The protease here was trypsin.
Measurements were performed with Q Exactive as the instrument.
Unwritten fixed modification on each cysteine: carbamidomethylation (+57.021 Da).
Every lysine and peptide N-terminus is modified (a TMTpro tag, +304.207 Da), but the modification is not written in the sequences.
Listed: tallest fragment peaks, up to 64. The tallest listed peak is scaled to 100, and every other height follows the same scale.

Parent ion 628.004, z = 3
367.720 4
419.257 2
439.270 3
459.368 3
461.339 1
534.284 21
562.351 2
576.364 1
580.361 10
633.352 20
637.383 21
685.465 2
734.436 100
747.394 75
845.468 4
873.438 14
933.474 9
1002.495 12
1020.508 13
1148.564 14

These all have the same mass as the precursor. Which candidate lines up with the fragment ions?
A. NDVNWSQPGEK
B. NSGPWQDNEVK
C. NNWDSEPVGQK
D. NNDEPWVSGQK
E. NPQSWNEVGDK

Option A: NDVNWSQPGEK. Ion types: b and y; matched: 11 for A, 1 for B, 1 for C, 1 for D and 1 for E.

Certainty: very high
Assigned peaks:
367.72	y4^2
419.26	b1
534.28	b2
562.35	y2-H2O
580.36	y2
633.35	b3
637.38	y3
734.44	y4
747.39	b4
845.47	y5-NH3
933.47	b5
1002.50	b6-H2O
1020.51	b6
1148.56	b7